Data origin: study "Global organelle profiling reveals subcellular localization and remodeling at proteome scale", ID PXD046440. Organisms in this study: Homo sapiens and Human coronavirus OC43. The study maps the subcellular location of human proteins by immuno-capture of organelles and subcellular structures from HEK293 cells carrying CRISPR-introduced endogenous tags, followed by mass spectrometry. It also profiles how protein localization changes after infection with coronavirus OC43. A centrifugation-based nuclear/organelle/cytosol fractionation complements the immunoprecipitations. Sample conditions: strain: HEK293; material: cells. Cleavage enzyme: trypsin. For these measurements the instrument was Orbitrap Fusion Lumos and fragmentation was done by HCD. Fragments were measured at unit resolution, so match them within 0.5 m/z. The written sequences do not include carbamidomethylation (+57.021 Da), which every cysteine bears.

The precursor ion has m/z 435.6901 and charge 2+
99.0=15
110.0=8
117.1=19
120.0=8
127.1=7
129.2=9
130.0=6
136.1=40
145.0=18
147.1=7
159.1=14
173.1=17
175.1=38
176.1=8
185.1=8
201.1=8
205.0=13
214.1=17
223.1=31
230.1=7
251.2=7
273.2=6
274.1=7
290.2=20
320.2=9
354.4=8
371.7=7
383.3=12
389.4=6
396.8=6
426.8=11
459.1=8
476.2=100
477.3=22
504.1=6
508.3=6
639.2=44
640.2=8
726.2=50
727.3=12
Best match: GSSYWDR
Match probability: 99%
Modified residues: none | Molecular formula: C38H51N11O13 | Theoretical neutral mass: 869.3668 Da | Precursor mass error: -1.3 ppm | Backbone bonds with an ion: 5 of 6 | Source protein: Mitochondrial dynamics protein MIEF1 (MIEF1, Q9NQG6) | Species: Homo sapiens | Residues whose order the peaks leave open: G1-S2
Peak labels: 476.2 -> y3, 726.2 -> y5, 639.2 -> y4, 136.1 -> imm(Y), 175.1 -> y1, 477.3 -> y3 13C, 290.2 -> y2, 117.1 -> a2, 145.0 -> b2, 214.1 -> b3-H2O, 159.1 -> imm(W), 727.3 -> y5 13C, 426.8 -> parent-H2O^2, 320.2 -> y4^2, 640.2 -> y4 13C, 127.1 -> b2-H2O, 273.2 -> y2-NH3